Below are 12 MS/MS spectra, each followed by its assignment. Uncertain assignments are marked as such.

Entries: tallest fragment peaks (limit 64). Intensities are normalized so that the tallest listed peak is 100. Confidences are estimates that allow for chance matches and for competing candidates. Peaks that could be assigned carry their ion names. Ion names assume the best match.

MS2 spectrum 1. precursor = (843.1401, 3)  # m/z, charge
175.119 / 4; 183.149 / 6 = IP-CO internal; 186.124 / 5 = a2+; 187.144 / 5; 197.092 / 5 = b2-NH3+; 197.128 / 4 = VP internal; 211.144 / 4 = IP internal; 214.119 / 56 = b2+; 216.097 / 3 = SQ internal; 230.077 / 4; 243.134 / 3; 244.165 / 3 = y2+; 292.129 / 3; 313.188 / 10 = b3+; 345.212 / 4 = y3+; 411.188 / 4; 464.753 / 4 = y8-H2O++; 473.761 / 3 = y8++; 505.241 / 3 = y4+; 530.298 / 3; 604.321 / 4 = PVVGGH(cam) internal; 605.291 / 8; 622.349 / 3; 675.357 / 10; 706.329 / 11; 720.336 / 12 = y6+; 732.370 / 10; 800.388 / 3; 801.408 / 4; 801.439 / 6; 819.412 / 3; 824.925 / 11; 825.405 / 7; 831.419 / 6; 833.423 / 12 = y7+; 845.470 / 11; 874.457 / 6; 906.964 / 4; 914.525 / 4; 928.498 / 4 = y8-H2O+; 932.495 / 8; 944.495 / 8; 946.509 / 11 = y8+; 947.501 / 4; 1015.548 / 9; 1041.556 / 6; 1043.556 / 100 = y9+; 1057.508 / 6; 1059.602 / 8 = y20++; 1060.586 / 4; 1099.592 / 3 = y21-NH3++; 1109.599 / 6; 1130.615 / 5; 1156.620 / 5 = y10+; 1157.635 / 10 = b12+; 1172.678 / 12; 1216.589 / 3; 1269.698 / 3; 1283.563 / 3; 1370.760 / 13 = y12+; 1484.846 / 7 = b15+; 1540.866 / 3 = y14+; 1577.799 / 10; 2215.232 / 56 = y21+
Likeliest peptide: VNVPVVGGH(cam)AGITIIPLISQC(cam)TPK
Conf.: more likely than not
Other contenders: n/a

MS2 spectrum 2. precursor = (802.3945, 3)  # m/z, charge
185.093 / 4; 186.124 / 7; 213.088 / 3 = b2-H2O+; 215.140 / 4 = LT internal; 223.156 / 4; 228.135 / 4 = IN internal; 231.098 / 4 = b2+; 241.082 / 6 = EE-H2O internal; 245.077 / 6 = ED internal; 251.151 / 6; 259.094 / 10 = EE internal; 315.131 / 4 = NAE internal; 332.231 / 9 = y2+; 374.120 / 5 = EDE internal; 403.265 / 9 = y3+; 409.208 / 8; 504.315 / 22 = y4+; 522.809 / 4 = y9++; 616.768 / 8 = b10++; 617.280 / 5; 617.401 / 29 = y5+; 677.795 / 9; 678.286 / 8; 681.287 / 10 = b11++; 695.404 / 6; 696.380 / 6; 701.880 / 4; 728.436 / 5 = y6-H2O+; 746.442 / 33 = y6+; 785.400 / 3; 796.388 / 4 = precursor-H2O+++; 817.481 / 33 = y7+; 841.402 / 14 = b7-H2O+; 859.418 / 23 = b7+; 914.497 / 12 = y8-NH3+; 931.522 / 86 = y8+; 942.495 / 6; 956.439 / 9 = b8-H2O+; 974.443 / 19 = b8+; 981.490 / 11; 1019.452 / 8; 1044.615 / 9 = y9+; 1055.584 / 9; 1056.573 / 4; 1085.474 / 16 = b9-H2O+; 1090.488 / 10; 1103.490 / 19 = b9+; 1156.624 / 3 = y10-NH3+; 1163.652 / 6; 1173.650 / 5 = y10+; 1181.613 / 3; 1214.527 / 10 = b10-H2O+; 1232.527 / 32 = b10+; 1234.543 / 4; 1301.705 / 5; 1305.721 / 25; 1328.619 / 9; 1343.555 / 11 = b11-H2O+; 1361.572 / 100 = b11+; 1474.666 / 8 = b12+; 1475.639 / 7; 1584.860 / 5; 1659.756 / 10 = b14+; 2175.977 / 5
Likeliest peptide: ETTERLEDEEEINAELTAK(cam)K
Conf.: about even
Other contenders: ETTERLEDEEEINAELTAKK(cam) (less likely)
Too few site-determining ions to place the modification firmly.

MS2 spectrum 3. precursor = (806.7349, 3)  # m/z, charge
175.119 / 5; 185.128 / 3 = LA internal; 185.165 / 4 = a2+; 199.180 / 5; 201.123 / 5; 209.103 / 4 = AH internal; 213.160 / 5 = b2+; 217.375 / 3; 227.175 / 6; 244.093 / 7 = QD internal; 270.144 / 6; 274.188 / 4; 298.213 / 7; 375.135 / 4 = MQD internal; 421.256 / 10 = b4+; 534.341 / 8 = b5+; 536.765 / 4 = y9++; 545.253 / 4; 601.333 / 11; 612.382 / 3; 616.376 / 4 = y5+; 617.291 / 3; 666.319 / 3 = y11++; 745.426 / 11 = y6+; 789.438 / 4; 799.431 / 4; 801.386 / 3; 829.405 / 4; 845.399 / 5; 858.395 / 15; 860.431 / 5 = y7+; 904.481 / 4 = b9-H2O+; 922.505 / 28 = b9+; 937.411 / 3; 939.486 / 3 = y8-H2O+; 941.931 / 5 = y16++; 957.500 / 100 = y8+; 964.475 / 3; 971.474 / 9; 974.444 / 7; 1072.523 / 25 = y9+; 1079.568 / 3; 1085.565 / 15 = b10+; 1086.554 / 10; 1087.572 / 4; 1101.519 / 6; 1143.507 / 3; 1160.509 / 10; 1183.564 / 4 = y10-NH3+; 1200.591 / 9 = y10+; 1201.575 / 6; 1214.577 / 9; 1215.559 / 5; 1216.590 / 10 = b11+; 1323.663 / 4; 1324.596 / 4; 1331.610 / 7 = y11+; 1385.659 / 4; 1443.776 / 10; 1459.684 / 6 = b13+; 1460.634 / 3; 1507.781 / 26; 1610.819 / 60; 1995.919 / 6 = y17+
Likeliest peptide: VLAHITGTEYMQDPDEEALRK selected as M+2
Conf.: almost certain
Other contenders: n/a

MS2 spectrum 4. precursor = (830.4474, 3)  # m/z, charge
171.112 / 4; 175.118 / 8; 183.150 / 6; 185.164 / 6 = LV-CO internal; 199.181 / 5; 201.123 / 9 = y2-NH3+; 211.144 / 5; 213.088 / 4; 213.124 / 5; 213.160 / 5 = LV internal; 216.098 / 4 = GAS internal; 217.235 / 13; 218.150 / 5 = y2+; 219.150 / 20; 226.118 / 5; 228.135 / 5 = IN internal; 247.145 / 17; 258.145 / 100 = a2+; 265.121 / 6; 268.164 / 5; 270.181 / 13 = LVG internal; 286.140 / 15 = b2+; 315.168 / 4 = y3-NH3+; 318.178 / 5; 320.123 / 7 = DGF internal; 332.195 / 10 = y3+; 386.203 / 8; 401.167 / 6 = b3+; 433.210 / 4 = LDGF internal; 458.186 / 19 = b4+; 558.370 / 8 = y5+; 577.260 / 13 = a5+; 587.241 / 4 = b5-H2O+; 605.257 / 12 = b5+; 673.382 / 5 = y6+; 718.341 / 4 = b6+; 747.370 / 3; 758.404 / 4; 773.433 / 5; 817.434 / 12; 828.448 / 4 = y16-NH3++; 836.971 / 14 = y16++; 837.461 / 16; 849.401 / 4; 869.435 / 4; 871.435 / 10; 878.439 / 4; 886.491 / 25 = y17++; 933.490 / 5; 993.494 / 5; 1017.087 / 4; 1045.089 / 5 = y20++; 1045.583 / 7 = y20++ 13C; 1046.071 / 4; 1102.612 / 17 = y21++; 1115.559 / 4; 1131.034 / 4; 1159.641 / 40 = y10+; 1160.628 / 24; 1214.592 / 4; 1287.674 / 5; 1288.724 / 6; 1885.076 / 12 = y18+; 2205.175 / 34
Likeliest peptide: (cam)-DLDGFLVGGASLKPEFIDIINAK
Conf.: about even
Other contenders: D(cam)LDGFLVGGASLKPEFIDIINAK (less likely)
Too few site-determining ions to place the modification firmly.

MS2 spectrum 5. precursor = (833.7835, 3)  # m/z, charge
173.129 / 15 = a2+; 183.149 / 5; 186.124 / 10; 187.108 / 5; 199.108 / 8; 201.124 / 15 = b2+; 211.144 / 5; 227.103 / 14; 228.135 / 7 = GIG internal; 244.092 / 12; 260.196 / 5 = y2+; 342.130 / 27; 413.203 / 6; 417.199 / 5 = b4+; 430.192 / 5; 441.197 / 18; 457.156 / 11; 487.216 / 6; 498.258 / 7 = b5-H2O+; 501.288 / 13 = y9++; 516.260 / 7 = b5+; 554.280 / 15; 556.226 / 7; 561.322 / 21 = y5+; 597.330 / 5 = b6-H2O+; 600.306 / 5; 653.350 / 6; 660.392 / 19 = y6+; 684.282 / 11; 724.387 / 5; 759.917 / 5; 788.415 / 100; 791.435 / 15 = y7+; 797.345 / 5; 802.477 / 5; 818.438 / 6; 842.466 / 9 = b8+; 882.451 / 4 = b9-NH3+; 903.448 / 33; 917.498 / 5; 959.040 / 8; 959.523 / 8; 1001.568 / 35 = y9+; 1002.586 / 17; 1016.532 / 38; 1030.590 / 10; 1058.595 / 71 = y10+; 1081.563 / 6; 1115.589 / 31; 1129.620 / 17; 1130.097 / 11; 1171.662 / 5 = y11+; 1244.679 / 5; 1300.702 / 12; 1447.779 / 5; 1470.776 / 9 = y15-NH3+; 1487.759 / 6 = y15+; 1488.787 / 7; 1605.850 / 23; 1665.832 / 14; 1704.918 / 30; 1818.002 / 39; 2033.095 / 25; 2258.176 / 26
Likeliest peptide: SITDVVNIGIGGSDLGPLMVTEALK
Conf.: almost certain
Other contenders: n/a

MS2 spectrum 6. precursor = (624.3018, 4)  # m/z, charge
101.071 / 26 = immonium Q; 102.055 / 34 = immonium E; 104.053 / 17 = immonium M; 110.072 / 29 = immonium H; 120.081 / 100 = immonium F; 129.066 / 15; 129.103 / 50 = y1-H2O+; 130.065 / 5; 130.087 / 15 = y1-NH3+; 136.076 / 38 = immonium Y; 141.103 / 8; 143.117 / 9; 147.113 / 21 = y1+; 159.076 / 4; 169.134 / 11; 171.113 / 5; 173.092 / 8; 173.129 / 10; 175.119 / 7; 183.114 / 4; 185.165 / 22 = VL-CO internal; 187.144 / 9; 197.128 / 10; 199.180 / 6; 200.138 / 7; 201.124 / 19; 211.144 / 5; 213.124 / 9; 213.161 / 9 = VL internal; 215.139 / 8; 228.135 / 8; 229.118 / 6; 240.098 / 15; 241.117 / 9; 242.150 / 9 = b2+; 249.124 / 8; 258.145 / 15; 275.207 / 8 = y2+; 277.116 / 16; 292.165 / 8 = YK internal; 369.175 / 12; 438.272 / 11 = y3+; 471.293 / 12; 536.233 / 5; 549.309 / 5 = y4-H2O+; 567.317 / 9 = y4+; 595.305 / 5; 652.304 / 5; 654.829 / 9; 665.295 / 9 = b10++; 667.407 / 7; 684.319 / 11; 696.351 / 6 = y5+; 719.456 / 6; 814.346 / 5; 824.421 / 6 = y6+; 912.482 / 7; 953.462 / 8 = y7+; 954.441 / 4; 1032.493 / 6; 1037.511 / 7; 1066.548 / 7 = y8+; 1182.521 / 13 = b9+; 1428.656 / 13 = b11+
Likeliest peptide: LQQFFN(-nh3)HHM(ox)FVLEQEEYKK
Conf.: about even
Other contenders: LQQ(-nh3)FFNHHM(ox)FVLEQEEYKK (less likely)
Too few site-determining ions to place the modification firmly.

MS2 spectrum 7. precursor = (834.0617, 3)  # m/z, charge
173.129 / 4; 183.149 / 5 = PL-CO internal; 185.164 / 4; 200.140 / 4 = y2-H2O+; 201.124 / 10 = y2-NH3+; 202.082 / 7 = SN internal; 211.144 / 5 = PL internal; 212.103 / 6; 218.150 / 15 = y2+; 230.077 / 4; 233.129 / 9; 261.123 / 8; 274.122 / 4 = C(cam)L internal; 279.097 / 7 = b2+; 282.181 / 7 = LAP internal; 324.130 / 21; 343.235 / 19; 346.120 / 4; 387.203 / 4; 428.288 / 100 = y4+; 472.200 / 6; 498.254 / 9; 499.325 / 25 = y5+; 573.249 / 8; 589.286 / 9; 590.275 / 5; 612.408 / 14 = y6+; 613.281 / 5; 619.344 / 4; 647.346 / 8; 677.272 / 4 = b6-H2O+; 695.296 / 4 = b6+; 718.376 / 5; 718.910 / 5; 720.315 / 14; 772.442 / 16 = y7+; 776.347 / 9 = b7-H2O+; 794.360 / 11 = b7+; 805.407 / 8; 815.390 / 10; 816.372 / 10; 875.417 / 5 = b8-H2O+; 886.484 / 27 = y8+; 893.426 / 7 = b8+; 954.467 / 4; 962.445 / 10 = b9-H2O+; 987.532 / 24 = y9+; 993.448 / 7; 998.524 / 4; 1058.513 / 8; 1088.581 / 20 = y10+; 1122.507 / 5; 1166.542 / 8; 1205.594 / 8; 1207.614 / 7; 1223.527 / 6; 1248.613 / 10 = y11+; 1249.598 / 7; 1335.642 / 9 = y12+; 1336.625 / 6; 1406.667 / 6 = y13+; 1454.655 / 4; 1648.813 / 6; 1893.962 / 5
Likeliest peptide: YDN(deam)SLTVVSNASC(cam)TTNC(cam)LAPLAK
Conf.: highly likely
Other contenders: n/a

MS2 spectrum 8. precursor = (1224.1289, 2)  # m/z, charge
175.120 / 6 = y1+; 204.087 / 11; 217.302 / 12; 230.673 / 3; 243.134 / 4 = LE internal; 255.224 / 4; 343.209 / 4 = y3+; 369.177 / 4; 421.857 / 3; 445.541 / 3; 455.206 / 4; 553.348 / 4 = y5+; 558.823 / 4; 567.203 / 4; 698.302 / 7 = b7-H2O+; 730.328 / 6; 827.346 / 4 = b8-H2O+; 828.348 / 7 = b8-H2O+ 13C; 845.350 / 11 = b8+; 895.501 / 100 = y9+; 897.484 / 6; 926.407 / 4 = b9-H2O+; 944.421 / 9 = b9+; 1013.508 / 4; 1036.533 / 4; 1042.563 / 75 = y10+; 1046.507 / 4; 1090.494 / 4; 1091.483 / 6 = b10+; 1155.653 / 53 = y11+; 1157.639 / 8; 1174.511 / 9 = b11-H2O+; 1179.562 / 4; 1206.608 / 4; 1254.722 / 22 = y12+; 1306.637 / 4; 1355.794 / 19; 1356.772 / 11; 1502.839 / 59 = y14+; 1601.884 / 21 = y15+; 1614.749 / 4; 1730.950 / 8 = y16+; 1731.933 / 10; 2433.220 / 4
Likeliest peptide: EVDDSGLEVFTVLFPSGTPLPAR selected as M+1
Conf.: almost certain
Other contenders: n/a

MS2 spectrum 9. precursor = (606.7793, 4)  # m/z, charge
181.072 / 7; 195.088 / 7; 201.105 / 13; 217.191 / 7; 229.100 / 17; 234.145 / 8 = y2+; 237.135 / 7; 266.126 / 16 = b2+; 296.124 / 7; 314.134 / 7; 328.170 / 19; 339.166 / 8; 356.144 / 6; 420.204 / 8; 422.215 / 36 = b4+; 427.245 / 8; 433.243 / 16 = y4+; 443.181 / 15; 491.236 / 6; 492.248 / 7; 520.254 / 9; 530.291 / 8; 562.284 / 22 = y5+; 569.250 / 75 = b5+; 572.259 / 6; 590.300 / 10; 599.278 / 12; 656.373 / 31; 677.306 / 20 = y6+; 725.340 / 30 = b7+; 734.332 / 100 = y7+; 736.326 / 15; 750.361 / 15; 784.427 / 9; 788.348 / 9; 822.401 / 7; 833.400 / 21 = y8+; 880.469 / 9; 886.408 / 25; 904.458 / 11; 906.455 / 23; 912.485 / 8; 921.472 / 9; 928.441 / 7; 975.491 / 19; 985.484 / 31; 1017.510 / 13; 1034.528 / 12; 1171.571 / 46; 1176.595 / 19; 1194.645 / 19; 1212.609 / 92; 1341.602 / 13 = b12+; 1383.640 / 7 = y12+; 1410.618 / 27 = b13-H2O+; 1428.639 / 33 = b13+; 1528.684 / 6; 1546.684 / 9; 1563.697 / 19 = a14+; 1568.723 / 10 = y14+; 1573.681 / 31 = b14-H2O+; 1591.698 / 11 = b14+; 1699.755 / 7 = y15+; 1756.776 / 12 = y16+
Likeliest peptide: HQGVM(ox)VGMGQK(cam)DSYVGDEAQSK
Conf.: about even
Other contenders: HQGVM(ox)VGMGQKD(cam)SYVGDEAQSK (less likely)
Too few site-determining ions to place the modification firmly.

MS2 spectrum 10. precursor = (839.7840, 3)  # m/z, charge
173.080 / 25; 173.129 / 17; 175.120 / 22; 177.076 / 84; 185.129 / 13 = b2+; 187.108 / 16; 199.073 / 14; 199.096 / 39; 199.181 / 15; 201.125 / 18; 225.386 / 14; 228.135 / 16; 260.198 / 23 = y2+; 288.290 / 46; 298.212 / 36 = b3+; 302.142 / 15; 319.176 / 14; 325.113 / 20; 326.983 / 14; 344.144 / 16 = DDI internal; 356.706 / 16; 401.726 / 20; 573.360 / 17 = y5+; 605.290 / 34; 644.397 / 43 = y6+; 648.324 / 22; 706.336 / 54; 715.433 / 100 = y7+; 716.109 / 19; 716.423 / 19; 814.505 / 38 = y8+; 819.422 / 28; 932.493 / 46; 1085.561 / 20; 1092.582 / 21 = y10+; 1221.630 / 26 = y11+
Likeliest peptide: IAIIVDDIIDDVEDYVAAAEILK selected as M+1
Conf.: highly likely
Other contenders: n/a

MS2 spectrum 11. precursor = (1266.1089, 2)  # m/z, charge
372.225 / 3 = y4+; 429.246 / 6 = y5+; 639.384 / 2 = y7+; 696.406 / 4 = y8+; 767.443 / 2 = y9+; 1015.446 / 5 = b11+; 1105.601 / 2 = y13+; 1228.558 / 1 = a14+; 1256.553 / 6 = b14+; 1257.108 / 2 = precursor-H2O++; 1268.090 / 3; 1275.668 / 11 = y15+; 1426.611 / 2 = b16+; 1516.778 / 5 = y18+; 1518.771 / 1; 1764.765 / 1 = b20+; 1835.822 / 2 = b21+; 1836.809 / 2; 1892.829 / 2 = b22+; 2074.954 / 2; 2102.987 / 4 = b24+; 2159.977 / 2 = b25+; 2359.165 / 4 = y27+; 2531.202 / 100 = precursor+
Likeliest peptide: GDRGETGPSGTP(ox)GAP(ox)GPP(ox)GAAGPIGPAGK
Conf.: less likely
Other contenders: n/a

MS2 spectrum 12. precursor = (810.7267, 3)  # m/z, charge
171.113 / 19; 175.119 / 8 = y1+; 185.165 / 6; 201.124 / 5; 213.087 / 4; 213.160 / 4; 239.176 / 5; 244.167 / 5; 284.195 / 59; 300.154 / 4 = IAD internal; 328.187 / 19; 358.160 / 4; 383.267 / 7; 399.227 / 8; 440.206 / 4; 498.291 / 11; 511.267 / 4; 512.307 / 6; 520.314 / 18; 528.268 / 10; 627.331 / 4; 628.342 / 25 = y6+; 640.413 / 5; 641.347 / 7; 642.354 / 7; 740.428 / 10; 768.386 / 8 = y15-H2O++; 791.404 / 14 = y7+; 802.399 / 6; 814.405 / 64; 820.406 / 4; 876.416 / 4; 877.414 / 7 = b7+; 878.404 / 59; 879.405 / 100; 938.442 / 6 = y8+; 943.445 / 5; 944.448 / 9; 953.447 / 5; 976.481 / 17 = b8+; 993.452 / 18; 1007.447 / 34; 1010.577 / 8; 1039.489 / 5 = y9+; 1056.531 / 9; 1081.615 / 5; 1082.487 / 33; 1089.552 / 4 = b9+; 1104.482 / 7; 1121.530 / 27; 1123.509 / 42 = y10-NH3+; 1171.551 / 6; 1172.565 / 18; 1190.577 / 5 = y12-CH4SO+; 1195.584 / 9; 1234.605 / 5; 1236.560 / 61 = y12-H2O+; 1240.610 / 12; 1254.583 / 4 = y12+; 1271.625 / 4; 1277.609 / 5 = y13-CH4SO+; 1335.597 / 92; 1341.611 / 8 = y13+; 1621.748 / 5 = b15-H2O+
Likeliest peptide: K(cm)DLYANNVLSGGTTM(ox)YPGIADR
Conf.: less likely
Other contenders: n/a

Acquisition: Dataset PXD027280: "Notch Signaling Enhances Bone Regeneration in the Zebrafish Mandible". Sample species: Danio rerio. Proteins were proteolysed with trypsin. Acquired on Q Exactive HF. Multiply charged fragments may be listed at their singly charged m/z, since the data were charge-deconvoluted.